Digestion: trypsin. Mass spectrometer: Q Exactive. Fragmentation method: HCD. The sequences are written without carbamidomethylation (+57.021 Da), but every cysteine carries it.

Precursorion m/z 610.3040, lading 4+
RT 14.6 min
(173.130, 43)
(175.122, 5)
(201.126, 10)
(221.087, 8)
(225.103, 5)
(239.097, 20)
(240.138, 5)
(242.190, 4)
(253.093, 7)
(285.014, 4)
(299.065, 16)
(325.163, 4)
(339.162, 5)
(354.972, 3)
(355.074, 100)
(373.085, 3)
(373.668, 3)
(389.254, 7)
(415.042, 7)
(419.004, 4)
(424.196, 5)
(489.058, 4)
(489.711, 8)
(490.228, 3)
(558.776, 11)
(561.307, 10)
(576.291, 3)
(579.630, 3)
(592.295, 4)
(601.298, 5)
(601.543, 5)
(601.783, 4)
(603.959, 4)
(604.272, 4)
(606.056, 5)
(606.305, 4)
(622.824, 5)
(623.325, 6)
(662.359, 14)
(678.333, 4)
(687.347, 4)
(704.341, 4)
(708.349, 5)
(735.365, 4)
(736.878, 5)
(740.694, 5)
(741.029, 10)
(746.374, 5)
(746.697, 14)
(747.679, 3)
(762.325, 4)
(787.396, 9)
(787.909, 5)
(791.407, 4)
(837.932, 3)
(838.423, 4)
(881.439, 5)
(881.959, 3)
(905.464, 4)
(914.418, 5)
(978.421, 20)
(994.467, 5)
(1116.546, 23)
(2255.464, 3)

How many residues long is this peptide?
Its length is 22 residues.

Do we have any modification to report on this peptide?
No, there is none to report.

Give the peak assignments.
y1 at 175.12 | y3 at 389.25 | y5 at 561.31 | y6 at 662.36 | y7 at 791.41 | y10 at 1116.55 | y10++ at 558.78 | y11++ at 622.82 | y12++ at 687.35 | y13++ at 736.88 | y14++ at 787.40 | y15++ at 837.93 | y16++ at 881.44 | y19+++ at 708.35 | y20+++ at 746.70 | b2 at 201.13 | b6++ at 339.16 | y12-H2O++ at 678.33 | b7-H2O++ at 373.67 | b8-H2O++ at 424.20 | a2 at 173.13 | parent-NH3++++ at 606.06 | parent-NH3++++ iso1 at 606.31 | y11++ iso1 at 623.33

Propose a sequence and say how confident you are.
TVDHSHSTTVEKPNNETGDITR - near certain, 99%

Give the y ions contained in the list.
y1, y3, y5, y6, y7, y10, y11, y12, y13, y14, y15, y16, y19 and y20.

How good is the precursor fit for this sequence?
Error +16.4 ppm vs. calculated m/z 610.2940.

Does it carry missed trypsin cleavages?
The peptide contains none.